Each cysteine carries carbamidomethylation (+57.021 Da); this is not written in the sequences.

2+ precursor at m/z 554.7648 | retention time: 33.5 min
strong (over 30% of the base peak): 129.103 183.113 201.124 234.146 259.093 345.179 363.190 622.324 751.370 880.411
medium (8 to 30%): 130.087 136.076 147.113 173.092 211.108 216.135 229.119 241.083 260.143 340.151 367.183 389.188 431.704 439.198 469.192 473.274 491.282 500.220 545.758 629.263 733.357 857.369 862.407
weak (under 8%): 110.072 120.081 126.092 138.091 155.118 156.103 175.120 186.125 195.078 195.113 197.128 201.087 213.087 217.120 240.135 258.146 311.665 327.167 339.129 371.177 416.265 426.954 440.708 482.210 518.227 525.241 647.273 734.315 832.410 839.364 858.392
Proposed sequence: EVEEMKESK - confident, 99%
PTMs: none; Elemental formula: C45H77N11O19S; Precursor error: +2.9 ppm; Explained intensity: 75%; Species: Homo sapiens; Neutral mass: 1107.515 Da; Order not fixed by the main ion series: E1-V2
Fragment assignments: 201.124 is a2; 129.103 is y1-H2O; 234.146 is y2; 880.411 is y7; 622.324 is y5; 345.179 is y3-H2O; 751.370 is y6; 259.093 is EE internal; 363.190 is y3; 545.758 is precursor-H2O++; 491.282 is y4; 211.108 is b2-H2O; 147.113 is y1; 862.407 is y7-H2O; 431.704 is y7-H2O++; 241.083 is EE-H2O internal; 857.369 is b7-H2O; 469.192 is b4-H2O; 130.087 is y1-NH3; 260.143 is MK internal; 389.188 is EMK internal; 733.357 is y6-H2O; 216.135 is y2-H2O; 229.119 is b2; 367.183 is y6-H2O++; 473.274 is y4-H2O; 340.151 is b3-H2O; 311.665 is y5++; 371.177 is EMK-H2O internal; 240.135 is KE-H2O internal; 518.227 is EEMK internal; 440.708 is y7++; 258.146 is KE internal; 217.120 is y2-NH3

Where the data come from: The sample originates from Homo sapiens. Tandem mass spectra were obtained by HCD.